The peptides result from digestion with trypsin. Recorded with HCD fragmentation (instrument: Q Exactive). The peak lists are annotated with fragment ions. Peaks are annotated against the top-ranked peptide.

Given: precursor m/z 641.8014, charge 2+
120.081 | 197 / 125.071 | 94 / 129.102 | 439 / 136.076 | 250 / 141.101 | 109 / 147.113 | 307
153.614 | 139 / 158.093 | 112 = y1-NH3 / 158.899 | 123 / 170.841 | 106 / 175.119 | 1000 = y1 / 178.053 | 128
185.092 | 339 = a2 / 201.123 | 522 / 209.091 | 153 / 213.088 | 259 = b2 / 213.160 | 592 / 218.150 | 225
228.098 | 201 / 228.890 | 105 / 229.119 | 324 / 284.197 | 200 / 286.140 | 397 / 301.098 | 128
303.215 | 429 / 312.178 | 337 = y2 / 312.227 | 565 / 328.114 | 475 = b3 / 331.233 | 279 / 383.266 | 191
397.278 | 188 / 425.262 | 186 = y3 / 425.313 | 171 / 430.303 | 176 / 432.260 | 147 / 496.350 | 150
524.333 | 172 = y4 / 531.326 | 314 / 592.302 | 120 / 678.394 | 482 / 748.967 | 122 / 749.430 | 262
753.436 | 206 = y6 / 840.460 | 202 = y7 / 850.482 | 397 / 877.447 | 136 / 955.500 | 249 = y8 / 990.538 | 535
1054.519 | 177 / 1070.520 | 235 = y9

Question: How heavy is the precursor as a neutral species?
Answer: (m/z − 1.00728) × 2 = 1281.588 Da.

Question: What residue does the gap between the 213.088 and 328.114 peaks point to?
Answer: The observed gap, 115.026, agrees with the residue mass of aspartate (D), 115.027.

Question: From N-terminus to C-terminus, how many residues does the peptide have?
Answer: The peptide is 11 residues long.

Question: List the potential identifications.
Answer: DPDDSTQVIHR
Estimated confidence: fairly confident

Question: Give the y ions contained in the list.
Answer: y1, y2, y3, y4, y6, y7, y8 and y9.

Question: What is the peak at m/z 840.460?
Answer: For m/z 840.460, the assignment is y7: the last 7 residues (STQVIHR), charge 1+.

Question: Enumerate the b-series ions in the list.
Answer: b2 and b3.